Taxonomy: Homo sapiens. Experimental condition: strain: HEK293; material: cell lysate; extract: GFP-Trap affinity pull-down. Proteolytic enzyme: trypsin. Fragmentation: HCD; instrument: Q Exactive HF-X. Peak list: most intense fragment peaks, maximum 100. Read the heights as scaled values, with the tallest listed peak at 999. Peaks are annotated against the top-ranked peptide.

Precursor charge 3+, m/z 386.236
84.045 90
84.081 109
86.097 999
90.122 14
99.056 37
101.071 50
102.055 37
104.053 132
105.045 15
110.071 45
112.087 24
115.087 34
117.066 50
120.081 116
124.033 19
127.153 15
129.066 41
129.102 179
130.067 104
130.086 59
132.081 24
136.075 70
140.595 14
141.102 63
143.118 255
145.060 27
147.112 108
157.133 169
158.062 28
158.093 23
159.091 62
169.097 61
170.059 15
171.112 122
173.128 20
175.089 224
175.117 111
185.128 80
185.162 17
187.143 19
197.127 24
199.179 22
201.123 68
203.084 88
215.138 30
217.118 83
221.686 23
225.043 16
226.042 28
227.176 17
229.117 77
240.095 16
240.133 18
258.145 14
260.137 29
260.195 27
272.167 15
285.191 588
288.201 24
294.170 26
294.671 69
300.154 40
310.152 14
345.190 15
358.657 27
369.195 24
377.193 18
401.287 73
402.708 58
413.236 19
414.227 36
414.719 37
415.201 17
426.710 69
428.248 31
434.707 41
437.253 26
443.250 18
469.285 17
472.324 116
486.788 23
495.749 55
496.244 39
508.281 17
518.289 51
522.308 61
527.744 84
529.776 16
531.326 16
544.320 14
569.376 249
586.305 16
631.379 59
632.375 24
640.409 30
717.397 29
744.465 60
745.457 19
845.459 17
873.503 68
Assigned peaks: 84.05 [imm E-H2O], 84.08 [imm K-NH3], 86.10 [imm L/I], 102.06 [imm E], 129.10 [y1-H2O], 130.07 [y2-NH3²⁺], 130.09 [y1-NH3], 147.11 [y1], 157.13 [a2], 185.13 [b2], 258.15 [y2-H2O], 300.15 [int. AVE], 413.24 [b4], 428.25 [y7-H2O²⁺], 437.25 [y7²⁺], 486.79 [y8²⁺], 518.29 [y4], 522.31 [y9²⁺], 631.38 [y5], 744.47 [y6], 873.50 [y7]
First choice: LAVEILNKEK, probability 99%
Molecular formula: C52H93N13O16
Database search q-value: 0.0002
Measured neutral mass: 1155.686 Da